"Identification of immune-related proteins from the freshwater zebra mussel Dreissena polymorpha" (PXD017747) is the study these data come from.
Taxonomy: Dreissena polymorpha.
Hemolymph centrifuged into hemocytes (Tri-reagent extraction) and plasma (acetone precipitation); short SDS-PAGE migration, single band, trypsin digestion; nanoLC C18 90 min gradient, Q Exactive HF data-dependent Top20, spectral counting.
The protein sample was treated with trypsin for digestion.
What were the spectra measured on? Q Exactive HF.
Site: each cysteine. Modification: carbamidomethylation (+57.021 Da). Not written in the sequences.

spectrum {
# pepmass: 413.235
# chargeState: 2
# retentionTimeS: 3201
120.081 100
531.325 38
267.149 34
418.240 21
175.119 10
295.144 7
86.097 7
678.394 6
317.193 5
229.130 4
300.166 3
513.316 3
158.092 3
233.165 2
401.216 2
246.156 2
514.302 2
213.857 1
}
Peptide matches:
1) FFITAAR: toss-up, 50%
2) FFLTAAR: toss-up, 50%
Leucine and isoleucine cannot be told apart here.
Ion assignments for the first candidate: 175.119 y1; 246.156 y2; 317.193 y3; 418.240 y4; 531.325 y5; 678.394 y6; 295.144 b2; 158.092 y1-17; 229.130 y2-17; 300.166 y3-17; 401.216 y4-17; 513.316 y5-18; 514.302 y5-17; 267.149 a2; 86.097 immonium L/I; 120.081 immonium F